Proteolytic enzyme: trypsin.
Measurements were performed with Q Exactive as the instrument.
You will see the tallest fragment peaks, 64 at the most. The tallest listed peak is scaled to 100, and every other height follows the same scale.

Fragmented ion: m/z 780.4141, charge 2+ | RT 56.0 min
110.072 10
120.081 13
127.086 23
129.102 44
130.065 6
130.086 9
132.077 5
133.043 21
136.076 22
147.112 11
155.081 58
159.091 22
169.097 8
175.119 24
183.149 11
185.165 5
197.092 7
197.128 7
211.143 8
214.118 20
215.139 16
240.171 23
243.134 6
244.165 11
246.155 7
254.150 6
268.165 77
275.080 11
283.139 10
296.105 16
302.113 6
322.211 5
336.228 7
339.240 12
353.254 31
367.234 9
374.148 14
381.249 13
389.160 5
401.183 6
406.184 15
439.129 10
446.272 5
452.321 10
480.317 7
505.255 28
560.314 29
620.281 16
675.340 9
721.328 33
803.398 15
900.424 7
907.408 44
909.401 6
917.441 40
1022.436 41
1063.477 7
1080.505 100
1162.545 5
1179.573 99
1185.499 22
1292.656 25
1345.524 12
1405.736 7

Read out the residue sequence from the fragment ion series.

Precursor neutral mass is 1558.814 Da (m/z 780.4141, charge state 2+).

Start at 19.018 (water plus a proton) and follow the y series from the C-terminus:
y1 175.119: +156.101 = R
y ion 446.272: +271.153 = an unread stretch
y ion 560.314: +114.042 = N
y ion 675.340: +115.026 = D
y ion 803.398: +128.058 = Q
y ion 917.441: +114.043 = N
y ion 1080.505: +163.064 = Y
y ion 1179.573: +99.068 = V
y ion 1292.656: +113.083 = L/I
y ion 1405.736: +113.080 = L/I
From the final y ion to the full peptide (MH+): 154.08 = possibly G + P (order not shown)

b series (read from the N-terminus; start 1.007, a proton):
b2 155.081: +154.074 = possibly G + P (order not shown)
b3 268.165: +113.084 = L/I
b4 381.249: +113.084 = L/I
b5 480.317: +99.068 = V

From these steps alone: <154.074>LLVYNQDN<271.153>R. Read L as L or I.

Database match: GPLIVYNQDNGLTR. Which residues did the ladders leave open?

GP weighs 154.074, for the gap of 154.074.
GLT weighs 271.153, for the gap of 271.153.
The peptide's calculated mass is 1558.810 Da.

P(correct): 99%
Assignments:
127.09 a2
136.08 imm(Y)
155.08 b2
175.12 y1
183.15 internal PL-CO
197.13 internal LT-H2O
211.14 internal PL
215.14 internal LT
240.17 a3
268.17 b3
353.25 a4
381.25 b4
446.27 y4
452.32 a5
480.32 b5
560.31 y5
675.34 y6
803.40 y7
900.42 y8-NH3
917.44 y8
1063.48 y9-NH3
1080.51 y9
1162.55 y10-NH3
1179.57 y10
1292.66 y11
1405.74 y12